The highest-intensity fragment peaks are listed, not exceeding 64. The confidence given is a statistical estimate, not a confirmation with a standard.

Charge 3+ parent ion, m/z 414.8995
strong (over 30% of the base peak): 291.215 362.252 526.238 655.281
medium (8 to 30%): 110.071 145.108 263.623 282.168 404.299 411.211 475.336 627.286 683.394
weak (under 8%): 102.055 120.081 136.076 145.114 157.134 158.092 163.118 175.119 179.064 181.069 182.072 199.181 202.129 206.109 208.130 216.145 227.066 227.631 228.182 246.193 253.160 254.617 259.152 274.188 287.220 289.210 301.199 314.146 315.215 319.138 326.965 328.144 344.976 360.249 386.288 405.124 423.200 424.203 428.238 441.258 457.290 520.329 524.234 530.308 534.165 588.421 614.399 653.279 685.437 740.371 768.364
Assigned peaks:
m/z 291.215: y1 +K(itraq4)
m/z 362.252: y2 +A
m/z 475.336: y3 +L
m/z 588.421: y4 +L
m/z 282.168: b1 +(itraq4)-H
m/z 411.211: b2 +E
m/z 206.109: b2++
m/z 526.238: b3 +D
m/z 263.623: b3++
m/z 655.281: b4 +E
m/z 328.144: b4++
m/z 768.364: b5 +L
m/z 274.188: y1-NH3
m/z 254.617: b3-H2O++
m/z 319.138: b4-H2O++
m/z 627.286: a4
m/z 740.371: a5
m/z 102.055: E immonium
m/z 110.071: H immonium
m/z 145.108: whole tag
Proposed peptides:
  (itraq4)-HEDELLAK(itraq4) 90%
Modifications: an iTRAQ 4-plex tag on the N-terminus and an iTRAQ 4-plex tag on K8
Molecular formula: C49[13C]6H91N13[15N]2O17
Calculated mass: 1241.6859 Da
Mass error: -7.4 ppm
Bond coverage: 7 of 7
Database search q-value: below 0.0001
Organism: Mus musculus
Order taken from the database: none

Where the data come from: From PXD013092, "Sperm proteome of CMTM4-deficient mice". Sample origin: Mus musculus. Enzyme used for proteolysis: trypsin. Acquisition was done on Q Exactive.